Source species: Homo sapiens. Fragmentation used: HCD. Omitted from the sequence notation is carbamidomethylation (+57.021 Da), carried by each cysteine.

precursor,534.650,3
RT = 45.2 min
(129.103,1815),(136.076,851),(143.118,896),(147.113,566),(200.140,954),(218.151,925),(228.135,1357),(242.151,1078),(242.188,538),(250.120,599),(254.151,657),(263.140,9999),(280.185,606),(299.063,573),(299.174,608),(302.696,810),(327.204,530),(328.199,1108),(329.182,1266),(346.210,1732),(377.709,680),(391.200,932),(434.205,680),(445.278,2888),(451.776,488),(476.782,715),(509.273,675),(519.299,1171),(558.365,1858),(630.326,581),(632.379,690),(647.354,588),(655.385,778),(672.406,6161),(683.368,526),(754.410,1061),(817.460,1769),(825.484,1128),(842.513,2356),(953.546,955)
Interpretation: IKNYIQGINLVQAK, probability 99%
Modified residues: none | Bond coverage: 11 of 13 | Protein's organism: Homo sapiens
Assigned peaks: 147.113 = y1+, 218.151 = y2+, 346.210 = y3+, 445.278 = y4+, 558.365 = y5+, 672.406 = y6+, 842.513 = y8+, 242.188 = b2+, 519.299 = b4+, 632.379 = b5+, 817.460 = b7+, 129.103 = y1-H2O+, 200.140 = y2-H2O+, 328.199 = y3-H2O+, 329.182 = y3-NH3+, 655.385 = y6-NH3+, 825.484 = y8-NH3+, 953.546 = y9-NH3+, 228.135 = int(IN), 242.151 = int(IQ), 299.174 = int(IQG), 327.204 = int(NLV), 391.200 = int(NYI), 136.076 = imm(Y)